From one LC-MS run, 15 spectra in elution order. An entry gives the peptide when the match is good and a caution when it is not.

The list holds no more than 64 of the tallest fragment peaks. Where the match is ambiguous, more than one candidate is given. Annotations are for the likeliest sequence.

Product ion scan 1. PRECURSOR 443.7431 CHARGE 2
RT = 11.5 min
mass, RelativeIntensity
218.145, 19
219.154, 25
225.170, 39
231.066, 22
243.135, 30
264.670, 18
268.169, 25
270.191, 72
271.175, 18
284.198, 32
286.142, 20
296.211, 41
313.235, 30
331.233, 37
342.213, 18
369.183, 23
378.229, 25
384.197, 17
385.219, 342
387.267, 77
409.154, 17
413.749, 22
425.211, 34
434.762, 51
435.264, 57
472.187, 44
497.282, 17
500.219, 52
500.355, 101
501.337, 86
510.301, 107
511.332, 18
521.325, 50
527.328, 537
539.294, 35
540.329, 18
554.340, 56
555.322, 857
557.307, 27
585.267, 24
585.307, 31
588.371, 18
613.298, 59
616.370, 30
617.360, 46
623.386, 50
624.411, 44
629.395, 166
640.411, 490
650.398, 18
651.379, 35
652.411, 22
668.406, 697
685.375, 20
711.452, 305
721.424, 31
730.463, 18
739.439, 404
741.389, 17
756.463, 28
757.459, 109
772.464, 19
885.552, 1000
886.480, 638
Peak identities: none made
Peptide matches: unknown
Precursor neutral mass: 885.472 Da

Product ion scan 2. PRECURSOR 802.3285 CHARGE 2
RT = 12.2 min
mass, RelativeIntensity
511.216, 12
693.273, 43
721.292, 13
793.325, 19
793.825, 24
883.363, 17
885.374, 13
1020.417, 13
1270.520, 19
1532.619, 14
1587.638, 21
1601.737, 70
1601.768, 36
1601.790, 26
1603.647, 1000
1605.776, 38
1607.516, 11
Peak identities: 693.27 y11²⁺, 721.29 b6, 793.33 prec-H2O²⁺, 793.83 prec-NH3²⁺, 883.36 y7, 1020.42 y8, 1270.52 y10, 1532.62 y12, 1603.65 prec
Peptide matches:
- AFN[+0.9840]SYHSETEMMR, probability 90%
Modified residues: deamidation on N3
Elemental formula: C67H98N18O24S2
Theoretical neutral mass: 1602.6443 Da
Precursor neutral mass: 1602.642 Da
Order taken from the database: S4-Y5, S7-R13

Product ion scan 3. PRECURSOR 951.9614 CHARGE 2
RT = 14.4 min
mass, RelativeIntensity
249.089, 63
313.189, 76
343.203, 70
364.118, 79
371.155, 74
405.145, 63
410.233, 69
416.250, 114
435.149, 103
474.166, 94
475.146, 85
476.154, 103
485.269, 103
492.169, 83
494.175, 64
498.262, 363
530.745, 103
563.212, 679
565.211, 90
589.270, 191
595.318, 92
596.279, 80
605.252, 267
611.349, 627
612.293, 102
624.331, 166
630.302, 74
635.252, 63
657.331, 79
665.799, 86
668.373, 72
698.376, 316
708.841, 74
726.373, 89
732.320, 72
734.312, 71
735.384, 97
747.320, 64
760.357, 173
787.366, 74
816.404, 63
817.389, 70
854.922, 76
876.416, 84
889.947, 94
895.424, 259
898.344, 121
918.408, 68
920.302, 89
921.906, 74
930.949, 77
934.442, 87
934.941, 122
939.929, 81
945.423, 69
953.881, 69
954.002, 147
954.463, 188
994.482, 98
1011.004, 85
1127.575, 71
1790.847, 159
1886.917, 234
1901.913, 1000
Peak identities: 313.19 b3, 498.26 b5, 611.35 b6, 612.29 y6-CH4SO, 698.38 b7, 876.42 y8
Peptide matches:
- AQLNAISGTGNVTVQM[+15.9949]ADP, probability 65%
Precursor neutral mass: 1901.908 Da

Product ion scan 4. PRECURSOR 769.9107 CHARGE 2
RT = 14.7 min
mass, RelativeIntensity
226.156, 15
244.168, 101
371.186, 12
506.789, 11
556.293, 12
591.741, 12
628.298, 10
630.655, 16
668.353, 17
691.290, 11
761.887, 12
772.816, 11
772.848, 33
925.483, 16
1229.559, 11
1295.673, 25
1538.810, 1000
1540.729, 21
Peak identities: 226.16 y2-H2O, 244.17 y2, 668.35 y12-NH3²⁺, 925.48 b8, 1295.67 b12, 1538.81 prec
Peptide matches:
- SVRPDIQEVGVDPK, probability 40%
Precursor neutral mass: 1537.807 Da

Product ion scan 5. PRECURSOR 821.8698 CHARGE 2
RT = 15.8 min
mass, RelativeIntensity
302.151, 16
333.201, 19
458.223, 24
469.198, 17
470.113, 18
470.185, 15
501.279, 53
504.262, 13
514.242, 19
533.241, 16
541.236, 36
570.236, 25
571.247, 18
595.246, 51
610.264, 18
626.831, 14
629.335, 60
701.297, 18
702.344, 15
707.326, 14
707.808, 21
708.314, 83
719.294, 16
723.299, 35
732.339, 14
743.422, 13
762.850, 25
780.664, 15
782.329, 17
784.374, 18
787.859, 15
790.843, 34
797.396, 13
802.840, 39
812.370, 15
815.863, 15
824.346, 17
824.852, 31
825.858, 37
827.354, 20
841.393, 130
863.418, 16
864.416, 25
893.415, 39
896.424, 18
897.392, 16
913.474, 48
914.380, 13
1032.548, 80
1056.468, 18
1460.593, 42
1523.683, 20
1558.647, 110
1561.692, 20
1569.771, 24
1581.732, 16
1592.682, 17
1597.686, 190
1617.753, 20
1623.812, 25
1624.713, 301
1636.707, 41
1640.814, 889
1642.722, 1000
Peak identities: 458.22 b4, 570.24 b5-NH3, 595.25 y4, 707.33 y11²⁺, 723.30 y5, 863.42 b7, 893.42 y7, 1056.47 y8, 1642.72 prec
Peptide matches:
- QTVEEYIGQSDW[+31.9898]R, probability 35%
Precursor neutral mass: 1641.725 Da

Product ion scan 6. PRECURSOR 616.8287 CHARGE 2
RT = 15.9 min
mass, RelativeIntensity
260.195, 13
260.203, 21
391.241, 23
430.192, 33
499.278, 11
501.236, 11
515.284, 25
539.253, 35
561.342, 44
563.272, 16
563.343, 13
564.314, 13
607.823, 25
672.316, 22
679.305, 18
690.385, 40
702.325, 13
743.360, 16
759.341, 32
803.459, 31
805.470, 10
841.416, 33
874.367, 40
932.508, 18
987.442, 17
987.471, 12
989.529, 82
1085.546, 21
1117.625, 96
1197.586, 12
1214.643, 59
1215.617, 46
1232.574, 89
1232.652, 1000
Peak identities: 260.20 y2, 391.24 y3, 430.19 b4, 561.34 y5, 607.82 prec-H2O²⁺, 672.32 b6, 690.39 y6, 743.36 b7, 803.46 y7, 932.51 y8, 989.53 y9, 1117.63 y10, 1232.65 prec
Peptide matches:
- DKGELEAVMLK, probability 99%
Modified residues: none
Elemental formula: C53H93N13O18S
Theoretical neutral mass: 1231.6482 Da
Precursor neutral mass: 1231.643 Da
Order taken from the database: L10-K11

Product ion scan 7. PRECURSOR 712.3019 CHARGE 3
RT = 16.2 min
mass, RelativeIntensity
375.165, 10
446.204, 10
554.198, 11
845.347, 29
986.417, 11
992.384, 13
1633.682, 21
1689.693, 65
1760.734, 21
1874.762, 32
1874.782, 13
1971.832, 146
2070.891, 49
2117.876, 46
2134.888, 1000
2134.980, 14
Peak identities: 375.17 b3, 446.20 b4, 845.35 y14²⁺, 986.42 y17²⁺, 992.38 y8, 1689.69 y14, 1760.73 y15, 1874.78 y16, 1971.83 y17, 2134.89 prec
Peptide matches:
- YPNAGPIEWDSEM[+15.9949]HGMER, probability 50%
- YPNAGPIEWDSEMHGM[+15.9949]ER, probability 35%
These differ only in where the modification sits.
Precursor neutral mass: 2133.884 Da

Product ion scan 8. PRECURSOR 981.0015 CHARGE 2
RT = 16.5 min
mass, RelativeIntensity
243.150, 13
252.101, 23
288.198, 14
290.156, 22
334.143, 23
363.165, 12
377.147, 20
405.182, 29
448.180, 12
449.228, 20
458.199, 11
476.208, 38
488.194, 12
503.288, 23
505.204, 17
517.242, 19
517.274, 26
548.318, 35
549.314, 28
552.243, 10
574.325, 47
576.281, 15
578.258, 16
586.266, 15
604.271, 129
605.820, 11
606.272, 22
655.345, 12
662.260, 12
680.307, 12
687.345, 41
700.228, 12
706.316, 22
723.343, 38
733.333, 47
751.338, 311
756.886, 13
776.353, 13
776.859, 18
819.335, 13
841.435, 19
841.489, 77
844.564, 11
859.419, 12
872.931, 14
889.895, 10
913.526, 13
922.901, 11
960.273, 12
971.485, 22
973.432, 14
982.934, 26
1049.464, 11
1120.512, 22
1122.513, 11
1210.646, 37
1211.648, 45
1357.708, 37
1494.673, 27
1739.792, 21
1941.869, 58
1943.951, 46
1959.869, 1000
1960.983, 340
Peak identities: 334.14 b3, 377.15 int(SM[+15.9949]AA), 405.18 b4, 458.20 b5-H2O, 476.21 b5, 503.29 y5, 574.33 y6, 576.28 a7, 586.27 b7-H2O, 604.27 b7, 605.82 y13²⁺, 687.35 b8-CH4SO, 723.34 a8, 733.33 b8-H2O, 751.34 b8, 841.49 y9, 1049.46 b11, 1120.51 b12, 1210.65 y13, 1211.65 y13 isotope, 1357.71 y14, 1960.98 prec
Peptide matches:
- VSM[+15.9949]AAGAFPSNAPAVASAAVR, probability 90%
Modified residues: oxidation on M3
Elemental formula: C84H137N25O27S
Theoretical neutral mass: 1959.9836 Da
Precursor neutral mass: 1959.988 Da
Order taken from the database: V1-M3, G6-A7, P9-N11, P13-V15, S17-R21

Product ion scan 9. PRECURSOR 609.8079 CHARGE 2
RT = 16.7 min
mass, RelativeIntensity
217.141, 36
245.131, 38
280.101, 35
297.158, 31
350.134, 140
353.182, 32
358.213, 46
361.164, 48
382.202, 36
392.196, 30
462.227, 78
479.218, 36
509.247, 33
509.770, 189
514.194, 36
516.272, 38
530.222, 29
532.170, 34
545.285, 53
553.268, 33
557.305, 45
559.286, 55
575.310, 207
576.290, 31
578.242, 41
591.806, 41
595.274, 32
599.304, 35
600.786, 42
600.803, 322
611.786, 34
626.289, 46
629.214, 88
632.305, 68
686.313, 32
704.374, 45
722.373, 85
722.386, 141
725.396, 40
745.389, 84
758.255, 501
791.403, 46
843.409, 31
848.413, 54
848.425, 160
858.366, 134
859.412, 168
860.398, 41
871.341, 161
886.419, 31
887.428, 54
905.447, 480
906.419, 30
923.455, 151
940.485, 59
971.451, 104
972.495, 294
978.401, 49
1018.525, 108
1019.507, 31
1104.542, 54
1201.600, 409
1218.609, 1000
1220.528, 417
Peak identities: none made
Peptide matches: unknown
Precursor neutral mass: 1217.601 Da

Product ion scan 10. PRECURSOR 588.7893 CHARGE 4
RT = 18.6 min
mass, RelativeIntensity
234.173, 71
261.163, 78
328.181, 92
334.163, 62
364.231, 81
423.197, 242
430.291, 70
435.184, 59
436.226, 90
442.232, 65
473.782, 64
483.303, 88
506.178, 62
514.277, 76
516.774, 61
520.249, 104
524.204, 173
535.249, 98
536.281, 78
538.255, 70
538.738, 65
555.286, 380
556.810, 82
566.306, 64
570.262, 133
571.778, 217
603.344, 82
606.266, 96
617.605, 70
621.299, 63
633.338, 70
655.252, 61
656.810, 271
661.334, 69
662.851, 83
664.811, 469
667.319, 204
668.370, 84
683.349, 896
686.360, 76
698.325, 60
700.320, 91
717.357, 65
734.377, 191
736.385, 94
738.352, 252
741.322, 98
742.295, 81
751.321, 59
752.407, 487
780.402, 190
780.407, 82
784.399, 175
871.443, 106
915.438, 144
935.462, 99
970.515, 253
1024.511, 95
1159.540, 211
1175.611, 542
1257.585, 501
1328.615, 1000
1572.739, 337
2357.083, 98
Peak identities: 261.16 b2, 364.23 int(LLH), 423.20 int(LHDG), 436.23 y8²⁺, 571.78 y11²⁺, 603.34 y6, 664.81 y13²⁺, 683.35 b6, 717.36 y7-NH3, 734.38 y7, 738.35 y14²⁺, 752.41 a7, 780.40 b7, 871.44 y8, 970.52 y9, 1024.51 b9, 1257.59 y12, 1328.62 y13, 1572.74 y15
Peptide matches:
- FLLHDGPPFAN[+0.9840]GDVHMGTALNK, probability 99%
Modified residues: deamidation on N11
Elemental formula: C106H158N28O31S
Theoretical neutral mass: 2351.1369 Da
Precursor neutral mass: 2351.128 Da
Order taken from the database: F1-L2, L3-G6, G12-D13, G17-K22

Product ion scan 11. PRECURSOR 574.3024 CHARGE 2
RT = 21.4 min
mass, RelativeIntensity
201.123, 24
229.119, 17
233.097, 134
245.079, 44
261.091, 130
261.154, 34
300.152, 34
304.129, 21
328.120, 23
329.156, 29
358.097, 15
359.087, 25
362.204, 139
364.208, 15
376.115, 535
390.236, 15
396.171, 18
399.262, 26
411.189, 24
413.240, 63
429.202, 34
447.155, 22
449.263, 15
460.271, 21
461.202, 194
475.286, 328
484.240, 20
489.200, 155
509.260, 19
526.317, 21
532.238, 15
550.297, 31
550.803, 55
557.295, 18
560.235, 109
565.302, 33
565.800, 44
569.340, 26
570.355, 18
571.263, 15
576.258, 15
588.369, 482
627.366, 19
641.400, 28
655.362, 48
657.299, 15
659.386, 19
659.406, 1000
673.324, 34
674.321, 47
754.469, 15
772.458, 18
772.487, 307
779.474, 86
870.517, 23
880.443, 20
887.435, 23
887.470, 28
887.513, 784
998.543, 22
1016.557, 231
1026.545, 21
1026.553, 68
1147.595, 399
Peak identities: 201.12 int(DI-CO), 229.12 int(DI), 233.10 a2, 261.09 b2, 261.15 y3, 300.15 int(DIA), 362.20 y4, 376.12 b3, 399.26 int(AILT), 413.24 int(DIAI), 461.20 a4, 475.29 y5, 489.20 b4, 532.24 a5, 560.24 b5, 565.30 prec-H2O²⁺, 565.80 prec-H2O²⁺ isotope, 570.36 y6-H2O, 588.37 y6, 641.40 y7-H2O, 659.41 y7, 673.32 b6, 754.47 y8-H2O, 772.49 y8, 887.51 y9, 998.54 y10-H2O, 1016.56 y10, 1147.60 prec
Peptide matches:
- MEDIAILTGGK, probability 99%
Modified residues: none
Elemental formula: C49H86N12O17S
Theoretical neutral mass: 1146.5955 Da
Precursor neutral mass: 1146.590 Da
Order taken from the database: G9-K11

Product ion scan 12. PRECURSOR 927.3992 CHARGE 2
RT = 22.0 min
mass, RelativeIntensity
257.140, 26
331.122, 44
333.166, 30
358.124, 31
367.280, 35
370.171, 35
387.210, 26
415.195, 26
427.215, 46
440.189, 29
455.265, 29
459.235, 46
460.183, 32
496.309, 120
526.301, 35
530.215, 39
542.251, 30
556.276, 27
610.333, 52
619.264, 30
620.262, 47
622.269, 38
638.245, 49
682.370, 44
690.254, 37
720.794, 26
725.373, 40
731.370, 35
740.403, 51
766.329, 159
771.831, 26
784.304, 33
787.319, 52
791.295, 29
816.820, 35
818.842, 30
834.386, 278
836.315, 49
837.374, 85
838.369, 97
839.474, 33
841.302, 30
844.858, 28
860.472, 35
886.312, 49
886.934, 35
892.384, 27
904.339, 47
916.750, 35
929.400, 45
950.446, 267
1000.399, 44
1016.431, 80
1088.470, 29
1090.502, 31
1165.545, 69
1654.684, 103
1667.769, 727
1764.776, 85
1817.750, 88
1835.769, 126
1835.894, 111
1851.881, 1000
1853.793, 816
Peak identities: 415.20 b4, 459.24 y4, 530.22 b5, 619.26 y5, 690.25 b6, 766.33 y6, 818.84 y14-H2O²⁺, 837.37 y7, 844.86 b15²⁺, 904.34 b8, 950.45 y8, 1000.40 b9-NH3, 1088.47 b10, 1654.68 y14, 1764.78 y15-H2O, 1853.79 prec
Peptide matches:
- AQNTDC[+57.0215]DVIAFC[+57.0215]GVHF, probability 99%
Modified residues: carbamidomethylation on C6 and carbamidomethylation on C12
Elemental formula: C79H116N22O26S2
Theoretical neutral mass: 1852.7873 Da
Precursor neutral mass: 1852.784 Da
Order taken from the database: A1-Q2, N3-T4, D7-V8, G13-H15

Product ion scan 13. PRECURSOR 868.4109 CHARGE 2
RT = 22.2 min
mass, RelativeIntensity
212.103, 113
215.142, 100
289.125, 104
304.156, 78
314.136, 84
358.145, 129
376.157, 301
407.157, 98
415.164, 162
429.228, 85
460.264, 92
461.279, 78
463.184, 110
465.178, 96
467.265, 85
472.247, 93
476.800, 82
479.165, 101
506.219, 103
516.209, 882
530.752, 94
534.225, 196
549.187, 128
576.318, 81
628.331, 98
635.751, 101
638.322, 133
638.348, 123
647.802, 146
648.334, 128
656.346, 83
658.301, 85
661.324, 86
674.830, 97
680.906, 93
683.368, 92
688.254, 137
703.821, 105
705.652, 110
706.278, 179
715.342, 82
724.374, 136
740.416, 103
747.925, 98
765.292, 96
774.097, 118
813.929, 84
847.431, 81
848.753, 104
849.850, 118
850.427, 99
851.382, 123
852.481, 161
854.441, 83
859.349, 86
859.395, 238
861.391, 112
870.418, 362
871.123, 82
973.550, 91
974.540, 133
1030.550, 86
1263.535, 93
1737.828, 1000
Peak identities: none made
Peptide matches: unknown
Precursor neutral mass: 1734.807 Da

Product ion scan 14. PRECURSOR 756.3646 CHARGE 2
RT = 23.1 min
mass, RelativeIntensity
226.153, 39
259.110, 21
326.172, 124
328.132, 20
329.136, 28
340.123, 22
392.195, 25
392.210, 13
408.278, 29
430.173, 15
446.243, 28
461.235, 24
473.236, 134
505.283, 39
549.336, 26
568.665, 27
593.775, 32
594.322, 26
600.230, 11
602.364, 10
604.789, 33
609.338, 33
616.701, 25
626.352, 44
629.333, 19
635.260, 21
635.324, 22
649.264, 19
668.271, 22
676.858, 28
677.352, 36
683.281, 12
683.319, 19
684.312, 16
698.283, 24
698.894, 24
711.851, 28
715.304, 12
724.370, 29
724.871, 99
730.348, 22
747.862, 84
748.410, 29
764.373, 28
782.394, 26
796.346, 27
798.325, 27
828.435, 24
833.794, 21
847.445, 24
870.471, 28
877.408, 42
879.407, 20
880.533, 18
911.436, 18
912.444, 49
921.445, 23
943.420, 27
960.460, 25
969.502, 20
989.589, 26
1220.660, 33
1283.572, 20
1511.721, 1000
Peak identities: 226.15 y2-H2O, 326.17 b3, 473.24 b4, 635.32 y5, 724.37 prec-CH4SO²⁺, 730.35 b6, 747.86 prec-NH3²⁺, 782.39 y6, 877.41 b7, 911.44 y7, 1283.57 y10-H2O, 1511.72 prec
Peptide matches:
- PIDFQEFMIM[+15.9949]PK, probability 40%
- PIDFQEFM[+15.9949]IMPK, probability 35%
These differ only in where the modification sits.
Precursor neutral mass: 1510.715 Da

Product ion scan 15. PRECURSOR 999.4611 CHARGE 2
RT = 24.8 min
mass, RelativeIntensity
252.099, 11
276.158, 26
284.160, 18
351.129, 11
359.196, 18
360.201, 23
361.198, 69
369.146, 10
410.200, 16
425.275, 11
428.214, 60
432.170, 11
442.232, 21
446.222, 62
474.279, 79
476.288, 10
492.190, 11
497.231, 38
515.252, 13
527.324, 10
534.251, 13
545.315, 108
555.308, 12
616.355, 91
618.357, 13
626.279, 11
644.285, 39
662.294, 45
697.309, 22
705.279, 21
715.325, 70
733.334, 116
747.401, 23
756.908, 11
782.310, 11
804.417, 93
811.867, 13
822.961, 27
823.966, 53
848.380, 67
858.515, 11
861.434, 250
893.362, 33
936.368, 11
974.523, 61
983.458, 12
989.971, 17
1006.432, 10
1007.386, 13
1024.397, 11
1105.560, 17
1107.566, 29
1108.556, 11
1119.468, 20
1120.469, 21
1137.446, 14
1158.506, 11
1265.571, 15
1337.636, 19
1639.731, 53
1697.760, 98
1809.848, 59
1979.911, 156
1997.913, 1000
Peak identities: 284.16 b3-H2O, 359.20 b4, 361.20 y2, 428.21 b5-H2O, 446.22 b5, 474.28 y3, 515.25 b6-H2O, 545.32 y4, 616.36 y5, 644.29 b7-H2O, 662.29 b7, 715.33 b8-H2O, 733.33 b8, 747.40 y6, 804.42 y7, 811.87 y15-NH3²⁺, 861.43 y8, 893.36 b9, 974.52 y9, 1024.40 b10, 1105.56 y10, 1119.47 b11-H2O, 1120.47 b11-H2O isotope, 1265.57 y11, 1639.73 y15, 1809.85 y17, 1997.91 prec
Peptide matches:
- STIGSSEAC[+57.0215]MLGGMAALWR, probability 99%
Modified residues: carbamidomethylation on C9
Elemental formula: C83H136N24O27S3
Theoretical neutral mass: 1996.9169 Da
Precursor neutral mass: 1996.908 Da
Order taken from the database: S1-T2, I3-G4, S6-E7, W18-R19

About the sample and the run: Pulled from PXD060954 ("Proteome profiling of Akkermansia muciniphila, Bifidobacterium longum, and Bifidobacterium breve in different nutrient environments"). The sample was obtained from Akkermansia muciniphila ATCC BAA-835. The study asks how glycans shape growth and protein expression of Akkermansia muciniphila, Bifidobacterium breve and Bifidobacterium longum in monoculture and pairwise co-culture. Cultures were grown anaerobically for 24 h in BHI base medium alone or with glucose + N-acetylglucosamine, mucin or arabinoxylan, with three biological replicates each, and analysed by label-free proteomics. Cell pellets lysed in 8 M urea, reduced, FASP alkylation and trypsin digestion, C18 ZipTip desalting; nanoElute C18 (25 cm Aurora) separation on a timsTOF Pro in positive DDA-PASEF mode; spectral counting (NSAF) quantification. Sample details: strain: ATCC BAA-835; treatment: monoculture; medium: BHI base medium; material: cell pellet; time: 24 h. Protein cleavage by trypsin. The instrument in this experiment was timsTOF Pro.